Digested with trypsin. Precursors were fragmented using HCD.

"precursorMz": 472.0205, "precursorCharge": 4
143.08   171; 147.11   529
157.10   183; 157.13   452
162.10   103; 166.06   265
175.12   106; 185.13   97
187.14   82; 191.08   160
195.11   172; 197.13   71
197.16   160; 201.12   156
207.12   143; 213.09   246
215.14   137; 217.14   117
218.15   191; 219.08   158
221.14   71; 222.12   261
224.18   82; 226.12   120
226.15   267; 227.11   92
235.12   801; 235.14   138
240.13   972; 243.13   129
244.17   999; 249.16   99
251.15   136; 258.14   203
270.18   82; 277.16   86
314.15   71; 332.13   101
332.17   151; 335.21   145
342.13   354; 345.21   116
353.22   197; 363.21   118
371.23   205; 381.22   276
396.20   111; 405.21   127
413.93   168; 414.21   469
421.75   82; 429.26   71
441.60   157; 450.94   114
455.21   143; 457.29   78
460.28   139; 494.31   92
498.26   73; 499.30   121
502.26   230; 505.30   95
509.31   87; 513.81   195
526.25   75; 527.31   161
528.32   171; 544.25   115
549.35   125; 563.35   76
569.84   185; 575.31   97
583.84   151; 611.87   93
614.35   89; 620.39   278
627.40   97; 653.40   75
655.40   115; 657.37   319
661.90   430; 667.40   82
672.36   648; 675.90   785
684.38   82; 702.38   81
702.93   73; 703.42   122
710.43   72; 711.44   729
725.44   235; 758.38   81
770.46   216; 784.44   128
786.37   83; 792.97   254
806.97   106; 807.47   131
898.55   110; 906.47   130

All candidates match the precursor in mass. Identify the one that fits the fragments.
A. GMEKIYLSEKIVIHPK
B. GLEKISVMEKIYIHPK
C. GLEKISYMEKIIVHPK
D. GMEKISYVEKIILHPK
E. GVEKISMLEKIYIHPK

Final answer: E, GVEKISMLEKIYIHPK.

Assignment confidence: 99%
Interpreted peaks: 244.17 = y2, 147.11 = y1, 657.37 = y5, 381.22 = y3, 226.15 = y2-H2O, 770.46 = y6, 258.14 = a3, 157.10 = b2, 363.21 = y3-H2O, 898.55 = y7, 505.30 = y8-H2O++, 494.31 = y4, 614.35 = b6, 509.31 = b5-H2O